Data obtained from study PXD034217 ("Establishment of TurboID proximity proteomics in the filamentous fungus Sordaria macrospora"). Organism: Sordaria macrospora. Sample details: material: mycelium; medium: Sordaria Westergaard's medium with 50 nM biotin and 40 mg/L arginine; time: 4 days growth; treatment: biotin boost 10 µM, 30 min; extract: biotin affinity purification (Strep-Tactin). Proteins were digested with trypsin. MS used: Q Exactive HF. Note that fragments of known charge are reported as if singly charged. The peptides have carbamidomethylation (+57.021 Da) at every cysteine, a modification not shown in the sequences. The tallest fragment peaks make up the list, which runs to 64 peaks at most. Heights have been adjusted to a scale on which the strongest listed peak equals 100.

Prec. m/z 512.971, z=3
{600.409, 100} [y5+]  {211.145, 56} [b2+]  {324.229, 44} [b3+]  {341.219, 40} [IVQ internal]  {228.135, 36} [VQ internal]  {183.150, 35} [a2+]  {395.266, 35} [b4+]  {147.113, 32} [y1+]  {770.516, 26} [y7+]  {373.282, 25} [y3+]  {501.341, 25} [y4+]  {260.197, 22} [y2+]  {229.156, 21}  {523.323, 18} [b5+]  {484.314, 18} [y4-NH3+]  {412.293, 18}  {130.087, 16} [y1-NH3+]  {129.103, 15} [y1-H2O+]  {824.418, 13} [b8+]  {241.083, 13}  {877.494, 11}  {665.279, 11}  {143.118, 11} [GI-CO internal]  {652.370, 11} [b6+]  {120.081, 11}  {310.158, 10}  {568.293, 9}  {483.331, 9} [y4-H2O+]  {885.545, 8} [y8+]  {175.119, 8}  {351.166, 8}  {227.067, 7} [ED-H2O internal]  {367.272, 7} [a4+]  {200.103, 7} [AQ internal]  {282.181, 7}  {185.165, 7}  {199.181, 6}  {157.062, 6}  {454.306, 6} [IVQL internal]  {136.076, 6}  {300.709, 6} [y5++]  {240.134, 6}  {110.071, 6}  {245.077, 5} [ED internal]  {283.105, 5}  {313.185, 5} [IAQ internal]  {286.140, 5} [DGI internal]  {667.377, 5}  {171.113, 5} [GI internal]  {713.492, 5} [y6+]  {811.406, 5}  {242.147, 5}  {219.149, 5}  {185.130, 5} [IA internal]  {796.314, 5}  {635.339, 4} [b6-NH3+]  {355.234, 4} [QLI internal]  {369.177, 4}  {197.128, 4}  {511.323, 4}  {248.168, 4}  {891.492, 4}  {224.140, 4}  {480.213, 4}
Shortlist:
* PLIAQEDGIVQLIK: 99%
Molecular formula: C70H121N17O21; Intensity explained: 75%; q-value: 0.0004; Protein: Biotin carboxylase (SMACR_09567, A0A8S8ZG96); Position in protein: 731-744; Species: Sordaria macrospora; Precursor neutral mass: 1535.891 Da; Order taken from the database: P1-L2